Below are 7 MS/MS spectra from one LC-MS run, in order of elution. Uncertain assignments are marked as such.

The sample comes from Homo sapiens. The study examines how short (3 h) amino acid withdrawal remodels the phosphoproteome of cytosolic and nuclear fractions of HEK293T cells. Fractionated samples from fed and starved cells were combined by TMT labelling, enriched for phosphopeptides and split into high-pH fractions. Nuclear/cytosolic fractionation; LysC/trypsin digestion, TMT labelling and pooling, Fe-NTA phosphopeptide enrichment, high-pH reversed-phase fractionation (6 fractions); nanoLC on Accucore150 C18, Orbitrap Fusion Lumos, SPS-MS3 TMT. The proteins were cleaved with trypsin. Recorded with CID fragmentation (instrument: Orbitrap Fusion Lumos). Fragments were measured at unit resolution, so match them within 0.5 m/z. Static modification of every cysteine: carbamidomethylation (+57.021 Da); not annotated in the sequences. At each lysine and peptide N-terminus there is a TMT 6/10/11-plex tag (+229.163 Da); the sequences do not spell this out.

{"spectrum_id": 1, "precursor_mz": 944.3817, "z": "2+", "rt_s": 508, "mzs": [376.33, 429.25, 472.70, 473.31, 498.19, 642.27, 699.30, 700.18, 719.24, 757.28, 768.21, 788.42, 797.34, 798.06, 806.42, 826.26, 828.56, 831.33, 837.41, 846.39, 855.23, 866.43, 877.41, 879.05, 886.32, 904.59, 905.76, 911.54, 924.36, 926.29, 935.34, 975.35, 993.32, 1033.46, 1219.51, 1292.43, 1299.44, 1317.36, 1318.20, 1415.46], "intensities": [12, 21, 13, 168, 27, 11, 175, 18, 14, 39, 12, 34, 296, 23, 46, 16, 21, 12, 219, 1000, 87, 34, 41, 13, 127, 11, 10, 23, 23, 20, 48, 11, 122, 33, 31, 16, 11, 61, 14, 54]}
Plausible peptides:
1) AQS[Phospho]GSDS[Phospho]S[Phospho]PEPK (90%)
2) AQSGS[Phospho]DS[Phospho]S[Phospho]PEPK (5%)
The fragments leave the site open.
From protein: Serine/arginine repetitive matrix protein 2 (SRRM2, Q9UQ35)
Fragment annotation, taking the likeliest candidate:
ion	m/z
y1	376.33
y2	473.31
y4	699.30
y5	866.43
y6	1033.46
b2	429.25
b6	855.23
b10	1415.46
b3-98	498.19
b5-98	642.27
b6-98	757.28
b6-18	837.41
b7-98	924.36
b10-98	1317.36
y4 isotope	700.18
b10-98 isotope	1318.20

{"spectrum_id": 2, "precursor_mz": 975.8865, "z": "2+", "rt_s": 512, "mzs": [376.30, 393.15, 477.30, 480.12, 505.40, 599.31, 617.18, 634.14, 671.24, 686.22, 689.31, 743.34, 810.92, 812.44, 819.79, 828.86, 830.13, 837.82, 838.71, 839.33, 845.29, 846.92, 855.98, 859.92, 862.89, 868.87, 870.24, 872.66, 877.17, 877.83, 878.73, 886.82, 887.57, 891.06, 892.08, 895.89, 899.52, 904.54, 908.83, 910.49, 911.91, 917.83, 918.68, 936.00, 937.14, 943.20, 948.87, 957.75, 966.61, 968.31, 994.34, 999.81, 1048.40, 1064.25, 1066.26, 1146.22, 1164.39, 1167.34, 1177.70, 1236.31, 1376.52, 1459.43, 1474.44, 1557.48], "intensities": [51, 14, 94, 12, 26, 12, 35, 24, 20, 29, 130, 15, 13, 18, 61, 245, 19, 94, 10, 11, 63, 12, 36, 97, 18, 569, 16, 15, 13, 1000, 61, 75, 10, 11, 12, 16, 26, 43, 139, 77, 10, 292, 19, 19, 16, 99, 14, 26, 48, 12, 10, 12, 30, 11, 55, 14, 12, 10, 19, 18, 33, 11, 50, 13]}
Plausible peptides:
1) YSHS[Phospho]GS[Phospho]SS[Phospho]PDTK (85%)
2) YSHS[Phospho]GSS[Phospho]S[Phospho]PDTK (5%)
The fragments leave the site open.
From protein: Serine/arginine repetitive matrix protein 2 (SRRM2, Q9UQ35)
Fragment annotation, taking the likeliest candidate:
ion	m/z
y1	376.30
y2	477.30
y4	689.31
y6	943.20
b3	617.18
b10	1474.44
y6-98	845.29
y9-98	1236.31
b4-98	686.22
b5-98	743.34
b6-98	910.49
b8-98	1164.39
b10-98	1376.52

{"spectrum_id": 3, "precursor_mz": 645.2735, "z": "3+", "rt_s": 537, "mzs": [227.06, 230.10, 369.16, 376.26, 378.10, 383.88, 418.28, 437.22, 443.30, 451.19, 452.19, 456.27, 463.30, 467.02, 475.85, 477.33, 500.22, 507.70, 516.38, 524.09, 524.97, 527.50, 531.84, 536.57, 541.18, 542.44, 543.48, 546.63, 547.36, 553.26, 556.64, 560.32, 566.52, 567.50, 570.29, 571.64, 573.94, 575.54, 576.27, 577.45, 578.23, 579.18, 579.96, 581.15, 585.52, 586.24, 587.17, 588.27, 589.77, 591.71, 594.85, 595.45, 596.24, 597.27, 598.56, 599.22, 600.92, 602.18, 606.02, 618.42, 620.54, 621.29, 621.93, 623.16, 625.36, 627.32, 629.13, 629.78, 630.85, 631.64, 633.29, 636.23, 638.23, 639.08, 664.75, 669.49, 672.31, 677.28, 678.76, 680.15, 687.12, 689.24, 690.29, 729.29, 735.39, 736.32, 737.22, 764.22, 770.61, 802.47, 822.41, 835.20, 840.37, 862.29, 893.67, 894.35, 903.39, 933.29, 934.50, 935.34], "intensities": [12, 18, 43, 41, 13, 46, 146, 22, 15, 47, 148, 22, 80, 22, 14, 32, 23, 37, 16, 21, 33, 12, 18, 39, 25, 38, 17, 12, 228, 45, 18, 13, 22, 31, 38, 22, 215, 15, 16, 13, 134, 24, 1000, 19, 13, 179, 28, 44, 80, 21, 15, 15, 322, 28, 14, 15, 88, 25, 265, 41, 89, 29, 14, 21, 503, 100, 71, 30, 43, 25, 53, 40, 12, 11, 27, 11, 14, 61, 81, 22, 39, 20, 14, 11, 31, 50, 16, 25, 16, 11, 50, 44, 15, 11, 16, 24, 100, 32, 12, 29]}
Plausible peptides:
1) SRS[Phospho]GS[Phospho]S[Phospho]PEVDSK (55%)
2) S[Phospho]RSGS[Phospho]S[Phospho]PEVDSK (35%)
The fragments leave the site open.
From protein: Serine/arginine repetitive matrix protein 2 (SRRM2, Q9UQ35)
Fragment annotation, taking the likeliest candidate:
ion	m/z
y1	376.26
y2	463.30
y3	578.23
y4	677.28
y6	903.39
y6(2+)	452.19
b9(2+)	678.76
b6-98	933.29
b6-98(2+)	467.02
b8-98(2+)	579.96
b10-98(2+)	687.12
b8-18(2+) or b8-17(2+)	620.54
y3 isotope	579.18

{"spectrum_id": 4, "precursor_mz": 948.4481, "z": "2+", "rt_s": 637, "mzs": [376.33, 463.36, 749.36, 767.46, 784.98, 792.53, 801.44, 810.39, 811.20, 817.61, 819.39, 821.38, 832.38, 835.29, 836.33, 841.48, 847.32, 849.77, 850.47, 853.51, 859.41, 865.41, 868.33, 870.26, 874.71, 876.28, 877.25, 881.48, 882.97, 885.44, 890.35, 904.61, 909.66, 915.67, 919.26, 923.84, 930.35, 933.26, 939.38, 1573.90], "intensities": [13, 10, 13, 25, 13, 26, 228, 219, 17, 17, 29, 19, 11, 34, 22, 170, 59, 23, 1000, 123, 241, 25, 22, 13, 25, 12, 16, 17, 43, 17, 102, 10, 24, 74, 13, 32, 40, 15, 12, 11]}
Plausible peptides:
1) S[Phospho]RSRS[Phospho]PPPVS[Phospho]K (30%)
2) SRS[Phospho]RS[Phospho]PPPVS[Phospho]K (20%)
3) S[Phospho]RS[Phospho]RSPPPVS[Phospho]K (10%)
4) S[Phospho]RS[Phospho]RS[Phospho]PPPVSK (5%)
The fragments leave the site open.
Fragment annotation, taking the likeliest candidate:
ion	m/z
y1	376.33
y5-17	819.39
y6-98	835.29
y6-18	915.67
b5-98	865.41

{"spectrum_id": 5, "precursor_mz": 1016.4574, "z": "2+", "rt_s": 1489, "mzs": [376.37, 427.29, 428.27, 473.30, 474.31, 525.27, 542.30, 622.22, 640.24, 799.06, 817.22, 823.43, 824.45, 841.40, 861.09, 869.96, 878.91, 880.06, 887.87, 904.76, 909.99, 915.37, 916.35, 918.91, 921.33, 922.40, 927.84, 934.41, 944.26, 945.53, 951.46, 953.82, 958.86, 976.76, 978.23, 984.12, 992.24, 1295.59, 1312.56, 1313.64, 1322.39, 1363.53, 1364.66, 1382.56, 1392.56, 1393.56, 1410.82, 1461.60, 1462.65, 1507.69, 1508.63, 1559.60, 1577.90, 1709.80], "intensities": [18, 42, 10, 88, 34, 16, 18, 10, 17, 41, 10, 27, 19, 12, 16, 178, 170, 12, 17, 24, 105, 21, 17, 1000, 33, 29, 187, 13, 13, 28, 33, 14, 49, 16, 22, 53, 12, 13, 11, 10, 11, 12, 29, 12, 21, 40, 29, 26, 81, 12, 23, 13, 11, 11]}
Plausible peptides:
1) QS[Phospho]PGHQS[Phospho]PLAS[Phospho]PK (98%)
From protein: Zinc finger protein 687 (ZNF687, Q8N1G0)
Fragment annotation:
ion	m/z
y2	473.30
y6	921.33
y10	1410.82
b11	1559.60
y3-98	542.30
y6-98	823.43
y10-98	1312.56
y10-17	1393.56
b2-98	427.29
b5-17	799.06
b11-98	1461.60
a10	1364.66
b2-98 isotope	428.27
y2 isotope	474.31
y10-98 isotope	1313.64

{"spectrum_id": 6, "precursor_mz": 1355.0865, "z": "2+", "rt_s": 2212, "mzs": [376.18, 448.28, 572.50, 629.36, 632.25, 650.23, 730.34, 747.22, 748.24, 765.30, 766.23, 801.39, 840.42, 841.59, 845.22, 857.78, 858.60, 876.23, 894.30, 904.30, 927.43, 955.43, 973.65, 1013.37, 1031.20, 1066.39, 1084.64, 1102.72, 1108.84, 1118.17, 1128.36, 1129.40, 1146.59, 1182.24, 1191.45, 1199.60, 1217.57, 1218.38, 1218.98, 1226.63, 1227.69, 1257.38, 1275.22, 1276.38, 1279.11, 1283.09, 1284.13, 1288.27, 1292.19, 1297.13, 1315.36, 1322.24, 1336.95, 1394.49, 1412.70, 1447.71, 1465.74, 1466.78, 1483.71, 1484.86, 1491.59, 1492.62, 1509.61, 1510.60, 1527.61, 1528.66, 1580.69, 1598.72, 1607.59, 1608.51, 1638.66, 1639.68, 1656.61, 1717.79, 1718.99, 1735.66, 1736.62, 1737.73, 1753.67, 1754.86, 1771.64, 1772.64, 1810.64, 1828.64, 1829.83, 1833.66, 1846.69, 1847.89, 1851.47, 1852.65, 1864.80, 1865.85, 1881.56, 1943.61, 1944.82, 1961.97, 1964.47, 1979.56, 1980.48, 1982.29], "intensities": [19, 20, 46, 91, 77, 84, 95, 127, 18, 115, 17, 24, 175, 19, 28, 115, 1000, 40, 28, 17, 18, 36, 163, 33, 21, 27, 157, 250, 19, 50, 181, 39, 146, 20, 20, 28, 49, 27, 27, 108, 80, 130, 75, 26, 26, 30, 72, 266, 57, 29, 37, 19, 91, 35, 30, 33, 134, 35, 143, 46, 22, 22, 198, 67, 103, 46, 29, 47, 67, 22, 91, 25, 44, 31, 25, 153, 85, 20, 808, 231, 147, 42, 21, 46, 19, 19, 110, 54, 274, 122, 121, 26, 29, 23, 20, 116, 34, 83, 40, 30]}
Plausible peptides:
1) FASDDEHDEHDEN[Deamidated]GAT[Phospho]GPVK (90%)
From protein: Lupus La protein (SSB, P05455)
Fragment annotation:
ion	m/z
y1	376.18
y3	572.50
y4	629.36
b2	448.28
b4	650.23
b5	765.30
b6	894.30
b8	1146.59
b10	1412.70
b11	1527.61
b12	1656.61
b13	1771.64
b14	1828.64
y7-98	840.42
y8-98	955.43
y9-98	1084.64
y10-98	1199.60
y12-98	1465.74
y13-98	1580.69
y14-98	1717.79
y15-98	1846.69
y16-98	1961.97
b4-18	632.25
b5-18	747.22
b6-18	876.23
b7-18	1013.37
b8-18	1128.36
b9-18	1257.38
b10-18	1394.49
b11-18	1509.61
b12-18	1638.66
b13-18	1753.67
b14-18	1810.64
b15-18	1881.56
b5-18 isotope	748.24
b5 isotope	766.23
y7-98 isotope	841.59
b8-18 isotope	1129.40
y12-98 isotope	1466.78
b11-18 isotope	1510.60
b11 isotope	1528.66
b12-18 isotope	1639.68
b13-18 isotope	1754.86
b13 isotope	1772.64
b14 isotope	1829.83

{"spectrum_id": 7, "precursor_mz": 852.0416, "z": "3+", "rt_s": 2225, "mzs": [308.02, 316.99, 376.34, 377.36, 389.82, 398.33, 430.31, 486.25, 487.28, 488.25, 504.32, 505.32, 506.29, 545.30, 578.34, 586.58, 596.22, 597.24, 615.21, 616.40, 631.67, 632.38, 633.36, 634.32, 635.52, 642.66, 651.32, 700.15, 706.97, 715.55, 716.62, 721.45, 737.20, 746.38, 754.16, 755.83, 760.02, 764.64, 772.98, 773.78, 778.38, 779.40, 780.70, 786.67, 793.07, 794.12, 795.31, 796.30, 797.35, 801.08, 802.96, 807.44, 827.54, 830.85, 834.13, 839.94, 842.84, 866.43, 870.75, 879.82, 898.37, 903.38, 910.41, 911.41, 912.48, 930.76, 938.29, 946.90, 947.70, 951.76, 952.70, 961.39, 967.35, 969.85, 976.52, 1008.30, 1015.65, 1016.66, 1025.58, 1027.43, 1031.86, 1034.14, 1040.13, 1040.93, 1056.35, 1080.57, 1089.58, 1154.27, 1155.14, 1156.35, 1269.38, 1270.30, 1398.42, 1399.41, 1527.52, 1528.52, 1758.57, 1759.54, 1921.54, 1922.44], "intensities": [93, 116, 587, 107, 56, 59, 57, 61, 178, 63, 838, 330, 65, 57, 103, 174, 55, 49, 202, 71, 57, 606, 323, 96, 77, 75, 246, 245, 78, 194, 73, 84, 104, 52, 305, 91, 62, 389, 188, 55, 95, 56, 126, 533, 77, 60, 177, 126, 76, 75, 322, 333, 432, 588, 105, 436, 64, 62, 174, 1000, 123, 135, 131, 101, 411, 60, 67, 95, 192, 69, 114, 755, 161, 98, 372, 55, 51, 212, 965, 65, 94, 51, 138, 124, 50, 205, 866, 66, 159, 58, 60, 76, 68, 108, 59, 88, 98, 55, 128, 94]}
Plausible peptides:
1) GDNWYSEDEDTDTEEYK (35%)
2) SEVYDPSDPTGSDSSAPGSSPER at M+1 (15%)
More than one sequence is compatible with the scan.
Fragment annotation, taking the likeliest candidate:
ion	m/z
y1	376.34
y5	898.37
y8(2+)	615.21
y10(2+)	737.20
b13(2+)	879.82
b15(2+)	1008.30
y3-17	651.32
y1 isotope	377.36